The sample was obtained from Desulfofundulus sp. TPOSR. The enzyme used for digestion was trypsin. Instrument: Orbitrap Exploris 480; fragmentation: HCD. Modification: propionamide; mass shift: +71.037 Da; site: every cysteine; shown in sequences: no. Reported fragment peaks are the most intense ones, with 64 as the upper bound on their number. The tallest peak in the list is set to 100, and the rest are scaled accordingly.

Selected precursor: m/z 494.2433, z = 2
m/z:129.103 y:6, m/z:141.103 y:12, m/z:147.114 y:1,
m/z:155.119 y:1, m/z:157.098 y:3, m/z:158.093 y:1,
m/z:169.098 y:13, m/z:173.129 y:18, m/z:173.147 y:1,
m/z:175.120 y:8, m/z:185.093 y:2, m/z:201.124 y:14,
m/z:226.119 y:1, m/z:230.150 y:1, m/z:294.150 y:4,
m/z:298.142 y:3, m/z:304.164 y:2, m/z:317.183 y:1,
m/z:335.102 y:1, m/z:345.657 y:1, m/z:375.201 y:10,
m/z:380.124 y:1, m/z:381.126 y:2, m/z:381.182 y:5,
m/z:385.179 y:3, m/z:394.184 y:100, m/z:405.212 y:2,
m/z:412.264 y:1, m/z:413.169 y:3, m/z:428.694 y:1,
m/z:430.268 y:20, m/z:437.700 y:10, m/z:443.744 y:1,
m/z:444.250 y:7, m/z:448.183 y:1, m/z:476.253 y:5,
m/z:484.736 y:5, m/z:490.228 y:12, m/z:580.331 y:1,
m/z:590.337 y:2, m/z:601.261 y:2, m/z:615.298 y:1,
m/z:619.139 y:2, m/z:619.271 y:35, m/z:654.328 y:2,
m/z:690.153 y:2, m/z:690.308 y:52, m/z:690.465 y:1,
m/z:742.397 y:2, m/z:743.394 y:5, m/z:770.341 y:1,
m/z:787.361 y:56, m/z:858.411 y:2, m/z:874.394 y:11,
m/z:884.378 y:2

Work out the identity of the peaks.
y1 +R 175.120, y2 +E 304.164, y3 +A 375.201, y4 +D 490.228, y5 +E 619.271, y6 +A 690.308, y6²⁺ 345.657, y7 +P 787.361, y7²⁺ 394.184, y8 +S 874.394, y8²⁺ 437.700, b2 +IS 201.124, y1-NH3 158.093, y5-H2O 601.261, y7-NH3 770.341, y7-H2O²⁺ 385.179, y8-H2O²⁺ 428.694, a2 173.129, internal PA-CO 141.103, internal SP-CO 157.098, internal PA 169.098, internal SP 185.093, internal PAE 298.142, internal PAED 413.169

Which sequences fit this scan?
ISPAEDAER 99%

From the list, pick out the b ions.
b2.